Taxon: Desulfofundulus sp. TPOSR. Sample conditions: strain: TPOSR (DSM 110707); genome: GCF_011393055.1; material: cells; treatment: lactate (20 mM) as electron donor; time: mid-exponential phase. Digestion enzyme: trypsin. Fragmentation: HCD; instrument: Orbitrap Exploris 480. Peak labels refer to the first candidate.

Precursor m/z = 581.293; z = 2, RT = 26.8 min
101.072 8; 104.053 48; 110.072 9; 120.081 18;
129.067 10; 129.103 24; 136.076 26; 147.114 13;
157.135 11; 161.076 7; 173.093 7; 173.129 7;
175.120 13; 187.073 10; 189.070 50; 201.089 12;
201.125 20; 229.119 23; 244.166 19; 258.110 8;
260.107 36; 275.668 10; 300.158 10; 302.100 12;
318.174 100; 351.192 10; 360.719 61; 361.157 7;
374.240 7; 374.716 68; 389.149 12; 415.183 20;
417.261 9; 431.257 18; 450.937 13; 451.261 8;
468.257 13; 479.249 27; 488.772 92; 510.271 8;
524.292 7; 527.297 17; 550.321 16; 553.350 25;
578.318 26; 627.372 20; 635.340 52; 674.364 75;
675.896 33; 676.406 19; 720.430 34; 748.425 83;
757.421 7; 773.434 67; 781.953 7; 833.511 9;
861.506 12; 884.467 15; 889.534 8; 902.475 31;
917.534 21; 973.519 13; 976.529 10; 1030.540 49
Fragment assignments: {"147.114": "y1", "374.240": "y3", "527.297": "y4", "674.364": "y5", "773.434": "y6", "902.475": "y7", "973.519": "y8", "1030.540": "y9", "189.070": "b2", "260.107": "b3", "389.149": "b4", "129.103": "y1-H2O", "510.271": "y4-NH3", "884.467": "y7-H2O", "161.076": "a2", "361.157": "a4", "258.110": "internal GAE", "300.158": "internal AEV", "104.053": "imm. M", "110.072": "imm. H", "120.081": "imm. F"}
Proposed peptide: MGAEVFH[+15.9949]NLK
Probability: 0.90
Other contenders: -
Chemical formula: C51H80N14O15S
Calculated mass: 1160.5648 Da
Intensity explained: 34%
Backbone bonds with an ion: 8 of 9
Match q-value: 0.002
Precursor neutral mass: 1160.571 Da